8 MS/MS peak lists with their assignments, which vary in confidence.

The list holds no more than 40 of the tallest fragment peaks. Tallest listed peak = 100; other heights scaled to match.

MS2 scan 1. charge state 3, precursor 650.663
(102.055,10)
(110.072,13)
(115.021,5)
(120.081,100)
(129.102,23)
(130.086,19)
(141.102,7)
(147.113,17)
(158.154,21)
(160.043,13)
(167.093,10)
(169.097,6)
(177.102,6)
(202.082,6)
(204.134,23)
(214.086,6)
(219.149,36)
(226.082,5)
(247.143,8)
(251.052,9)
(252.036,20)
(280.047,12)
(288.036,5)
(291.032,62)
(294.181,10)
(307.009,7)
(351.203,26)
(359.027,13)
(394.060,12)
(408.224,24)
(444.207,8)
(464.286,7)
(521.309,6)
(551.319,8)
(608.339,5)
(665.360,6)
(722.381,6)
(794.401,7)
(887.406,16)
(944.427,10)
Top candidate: VFM[Oxidation]QH[Carbamidomethyl]IDVLENSLGFK [0.35]; else [Carbamidomethyl]-VFM[Oxidation]QHIDVLENSLGFK [0.15]; else VFM[Oxidation]QHID[Carbamidomethyl]VLENSLGFK [0.10]; else VFM[Oxidation]QHIDVLE[Carbamidomethyl]NSLGFK [0.05]
Fragment matches under the best match: 120.081 is F immonium, 219.149 is a2, 351.203 is y3, 129.102 is y1-18, 130.086 is y1-17, 147.113 is y1, 110.072 is H immonium, 944.427 is b7, 102.055 is E immonium, 294.181 is y2, 444.207 is LENS internal, 247.143 is b2, 551.319 is y5, 794.401 is y7, 464.286 is y4, 202.082 is NS internal, 665.360 is y6

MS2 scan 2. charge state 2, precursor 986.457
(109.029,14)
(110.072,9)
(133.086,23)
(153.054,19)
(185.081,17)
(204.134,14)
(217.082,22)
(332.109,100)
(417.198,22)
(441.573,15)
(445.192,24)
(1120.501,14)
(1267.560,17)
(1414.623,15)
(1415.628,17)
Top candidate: TDDIIFFHNVNVDESGK with a sodium ion in place of a proton (+21.982 Da); the site is not settled [0.40]
Fragment matches: 332.109 is b3, 445.192 is b4, 217.082 is b2, 417.198 is a4, 1267.560 is y11, 1415.628 is y12 isotope, 1414.623 is y12, 1120.501 is y10, 204.134 is y2, 110.072 is H immonium

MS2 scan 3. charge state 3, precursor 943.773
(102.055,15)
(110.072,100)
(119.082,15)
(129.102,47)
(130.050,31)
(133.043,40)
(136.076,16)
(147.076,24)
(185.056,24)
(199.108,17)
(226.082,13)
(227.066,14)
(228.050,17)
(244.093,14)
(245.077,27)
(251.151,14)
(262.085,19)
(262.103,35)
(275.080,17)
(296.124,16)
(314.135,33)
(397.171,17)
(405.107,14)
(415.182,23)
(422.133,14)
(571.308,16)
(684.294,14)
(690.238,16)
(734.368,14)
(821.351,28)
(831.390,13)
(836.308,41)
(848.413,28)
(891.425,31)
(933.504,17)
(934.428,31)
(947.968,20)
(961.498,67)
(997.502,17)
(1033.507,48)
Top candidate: KLAEEYNIPNENTQHLVPTDTC[Carbamidomethyl]N[Deamidated]Q [0.45]; else KLAEEYNIPNENTQHLVPTDTC[Carbamidomethyl]NQ[Deamidated] [0.40]
Fragment matches under the best match: 110.072 is H immonium, 961.498 is b8, 836.308 is y7, 133.043 is C(cam) immonium, 262.103 is y2, 314.135 is PTD internal, 130.050 is y1-17, 891.425 is b15^2+, 848.413 is b7, 245.077 is y2-17, 147.076 is y1, 415.182 is PTDT internal, 947.968 is b16^2+, 262.085 is TC[Carbamidomethyl] internal, 933.504 is a8, 199.108 is PT internal, 997.502 is b17^2+, 571.308 is b5, 136.076 is Y immonium, 690.238 is PTDTC[Carbamidomethyl]N[Deamidated] internal, 296.124 is PTD-18 internal, 102.055 is E immonium, 734.368 is b6, 251.151 is HL internal, 405.107 is y3-17, 422.133 is y3, 684.294 is PNENTQ internal, 244.093 is y2-18, 831.390 is b7-17

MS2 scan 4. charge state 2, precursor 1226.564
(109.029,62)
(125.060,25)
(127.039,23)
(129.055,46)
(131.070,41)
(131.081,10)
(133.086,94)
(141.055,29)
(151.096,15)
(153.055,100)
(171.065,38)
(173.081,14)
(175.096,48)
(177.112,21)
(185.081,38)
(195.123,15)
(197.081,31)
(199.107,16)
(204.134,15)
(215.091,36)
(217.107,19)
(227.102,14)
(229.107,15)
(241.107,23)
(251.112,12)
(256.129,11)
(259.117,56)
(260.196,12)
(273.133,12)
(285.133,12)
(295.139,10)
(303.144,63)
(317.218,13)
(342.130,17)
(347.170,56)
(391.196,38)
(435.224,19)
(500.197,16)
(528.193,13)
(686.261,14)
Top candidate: [Carbamidomethyl]-TPEDGEYFVEYDGGNTFTILK [0.30]
Fragment matches: 500.197 is b4, 686.261 is b6, 260.196 is y2, 256.129 is b2, 131.081 is a1

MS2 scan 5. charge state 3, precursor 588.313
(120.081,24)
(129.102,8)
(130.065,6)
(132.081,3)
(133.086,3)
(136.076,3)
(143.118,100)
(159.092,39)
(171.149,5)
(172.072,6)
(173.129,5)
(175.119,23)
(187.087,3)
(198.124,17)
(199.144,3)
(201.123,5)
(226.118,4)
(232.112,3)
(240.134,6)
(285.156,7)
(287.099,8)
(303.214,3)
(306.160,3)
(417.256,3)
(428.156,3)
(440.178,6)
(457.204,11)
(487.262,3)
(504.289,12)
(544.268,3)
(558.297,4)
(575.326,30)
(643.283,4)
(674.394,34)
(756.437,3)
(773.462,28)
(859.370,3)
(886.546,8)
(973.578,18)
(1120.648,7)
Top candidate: [Carbamidomethyl]-LNGDWFSIVVASNKR [0.70]
Fragment matches: 143.118 is a1, 159.092 is W immonium, 674.394 is y6, 575.326 is y5, 773.462 is y7, 120.081 is F immonium, 175.119 is y1, 973.578 is y9, 504.289 is y4, 457.204 is b4, 287.099 is NGD internal, 886.546 is y8, 285.156 is b2, 1120.648 is y10, 172.072 is NG internal, 440.178 is b4-17, 173.129 is SI-28 internal, 201.123 is SI internal, 171.149 is VV-28 internal, 643.283 is b5, 558.297 is y5-17, 303.214 is y2, 756.437 is y7-17, 859.370 is b7-18, 417.256 is y3, 487.262 is y4-17, 199.144 is VV internal

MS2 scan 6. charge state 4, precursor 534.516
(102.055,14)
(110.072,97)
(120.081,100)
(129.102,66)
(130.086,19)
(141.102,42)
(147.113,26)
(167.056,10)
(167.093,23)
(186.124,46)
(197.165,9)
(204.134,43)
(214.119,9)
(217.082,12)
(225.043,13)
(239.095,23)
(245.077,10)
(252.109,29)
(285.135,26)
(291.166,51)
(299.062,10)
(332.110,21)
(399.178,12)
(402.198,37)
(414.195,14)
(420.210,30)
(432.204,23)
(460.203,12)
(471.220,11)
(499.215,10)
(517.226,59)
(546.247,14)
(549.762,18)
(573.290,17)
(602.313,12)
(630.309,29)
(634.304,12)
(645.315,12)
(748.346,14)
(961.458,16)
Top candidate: [Carbamidomethyl]-KTDDIIFFHNVNVDESGK [0.70]
Fragment matches: 120.081 is F immonium, 110.072 is H immonium, 129.102 is y1-18, 517.226 is b4, 291.166 is y3, 186.124 is b1, 204.134 is y2, 402.198 is b3, 420.210 is y4, 630.309 is b5, 252.109 is HN internal, 285.135 is FH internal, 147.113 is y1, 432.204 is FFH internal, 332.110 is TDD internal, 130.086 is y1-17, 549.762 is y10^2+, 961.458 is y9, 546.247 is FFHN internal, 102.055 is E immonium, 748.346 is y7, 217.082 is TD internal, 602.313 is a5, 399.178 is FHN internal, 634.304 is y6, 499.215 is b4-18, 245.077 is DE internal, 214.119 is NV internal

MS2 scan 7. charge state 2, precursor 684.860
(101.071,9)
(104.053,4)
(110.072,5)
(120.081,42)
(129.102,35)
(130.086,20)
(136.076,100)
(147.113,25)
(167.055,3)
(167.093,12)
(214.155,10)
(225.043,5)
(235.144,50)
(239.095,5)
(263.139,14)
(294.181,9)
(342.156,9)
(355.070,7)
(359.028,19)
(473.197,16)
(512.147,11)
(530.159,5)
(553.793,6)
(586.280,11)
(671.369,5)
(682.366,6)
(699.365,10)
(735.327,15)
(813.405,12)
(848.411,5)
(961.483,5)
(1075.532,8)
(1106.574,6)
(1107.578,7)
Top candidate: YVMFH[Carbamidomethyl]LINFK [0.40]; else YVM[Carbamidomethyl]FHLINFK [0.35]
Fragment matches under the best match: 136.076 is Y immonium, 235.144 is a2, 120.081 is F immonium, 129.102 is y1-18, 147.113 is y1, 130.086 is y1-17, 473.197 is MFH[Carbamidomethyl] internal, 735.327 is b5, 263.139 is b2, 586.280 is MFH[Carbamidomethyl]L internal, 294.181 is y2, 342.156 is FH[Carbamidomethyl] internal, 1075.532 is b8, 1107.578 is y8 isotope, 553.793 is y8^2+, 1106.574 is y8, 961.483 is b7, 848.411 is b6, 110.072 is H immonium, 104.053 is M immonium

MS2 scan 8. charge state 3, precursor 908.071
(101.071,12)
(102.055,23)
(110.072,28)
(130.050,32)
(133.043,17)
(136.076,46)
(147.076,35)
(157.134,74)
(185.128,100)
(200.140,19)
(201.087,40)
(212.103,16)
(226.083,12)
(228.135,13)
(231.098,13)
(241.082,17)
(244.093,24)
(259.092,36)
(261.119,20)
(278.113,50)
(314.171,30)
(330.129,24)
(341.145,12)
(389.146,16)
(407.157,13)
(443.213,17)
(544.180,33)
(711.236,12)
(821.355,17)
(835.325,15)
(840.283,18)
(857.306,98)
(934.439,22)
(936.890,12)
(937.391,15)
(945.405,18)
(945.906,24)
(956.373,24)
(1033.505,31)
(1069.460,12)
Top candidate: LAEEYNIPNENTQHLVPTDTC[Carbamidomethyl]NQ and a sodium ion in place of a proton (+21.982 Da), position not fixed by the fragments [0.40]
Fragment matches: 185.128 is b2, 857.306 is y7, 157.134 is a2, 278.113 is YN internal, 136.076 is Y immonium, 201.087 is AE internal, 259.092 is EE internal, 147.076 is y1, 130.050 is y1-17, 314.171 is b3, 110.072 is H immonium, 945.906 is y16^2+ isotope, 330.129 is AEE internal, 244.093 is y2-17, 956.373 is y8, 102.055 is E immonium, 261.119 is y2, 200.140 is NI-28 internal, 840.283 is y7-17, 945.405 is y16^2+, 443.213 is b4, 241.082 is EE-18 internal, 133.043 is C(cam) immonium, 389.146 is EYN-18 internal, 212.103 is PN internal, 937.391 is y16-17^2+ isotope, 228.135 is NI internal, 231.098 is EE-28 internal, 407.157 is EYN internal, 341.145 is PNE internal, 1069.460 is y9, 711.236 is PTD[Cation:Na]TC[Carbamidomethyl]N internal, 936.890 is y16-17^2+, 101.071 is Q immonium

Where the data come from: Taxon: Rattus norvegicus. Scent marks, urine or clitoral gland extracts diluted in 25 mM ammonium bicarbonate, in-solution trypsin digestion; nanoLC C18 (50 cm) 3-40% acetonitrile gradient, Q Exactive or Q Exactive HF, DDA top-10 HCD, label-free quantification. Proteins were digested with trypsin.